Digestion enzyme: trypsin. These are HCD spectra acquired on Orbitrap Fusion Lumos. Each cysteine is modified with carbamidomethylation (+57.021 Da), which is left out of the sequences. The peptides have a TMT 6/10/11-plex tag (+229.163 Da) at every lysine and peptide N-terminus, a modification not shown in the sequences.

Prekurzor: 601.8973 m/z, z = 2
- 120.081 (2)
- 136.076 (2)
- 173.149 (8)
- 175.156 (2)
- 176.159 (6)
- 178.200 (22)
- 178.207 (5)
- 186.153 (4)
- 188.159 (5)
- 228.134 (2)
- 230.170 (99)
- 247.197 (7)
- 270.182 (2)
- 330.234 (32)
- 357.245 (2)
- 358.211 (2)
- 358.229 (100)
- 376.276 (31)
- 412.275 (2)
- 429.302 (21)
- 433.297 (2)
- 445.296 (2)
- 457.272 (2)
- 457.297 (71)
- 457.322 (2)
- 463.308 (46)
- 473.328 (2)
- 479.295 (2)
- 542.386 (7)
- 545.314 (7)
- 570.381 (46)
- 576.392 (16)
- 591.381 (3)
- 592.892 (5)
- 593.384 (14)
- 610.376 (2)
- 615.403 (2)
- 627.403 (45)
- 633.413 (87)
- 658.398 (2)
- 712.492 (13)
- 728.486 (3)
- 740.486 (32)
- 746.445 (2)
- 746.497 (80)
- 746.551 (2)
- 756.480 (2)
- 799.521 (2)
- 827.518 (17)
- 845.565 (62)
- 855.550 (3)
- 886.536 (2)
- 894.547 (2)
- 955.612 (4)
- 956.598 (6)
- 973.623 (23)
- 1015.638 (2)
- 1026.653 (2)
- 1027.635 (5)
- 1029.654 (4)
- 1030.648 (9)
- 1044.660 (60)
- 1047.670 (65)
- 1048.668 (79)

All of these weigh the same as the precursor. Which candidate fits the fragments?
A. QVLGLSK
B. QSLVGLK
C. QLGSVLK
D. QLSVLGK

Candidate A. b and y ions with a match: 12 for A, 4 for B, 4 for C and 5 for D.

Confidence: 99%
Peak identities:
y1: 376.28
y2: 463.31
y3: 576.39
y4: 633.41
y5: 746.50
y6: 845.57
b1: 358.23
b2: 457.30
b3: 570.38
b4: 627.40
b5: 740.49
b6: 827.52
y2-H2O: 445.30
y4-H2O: 615.40
y5-H2O: 728.49
b4-NH3: 610.38
a1: 330.23
a2: 429.30
a3: 542.39
a5: 712.49
a6: 799.52
p-H2O^2: 592.89
p-NH3^2: 593.38
int VLG: 270.18
whole tag: 230.17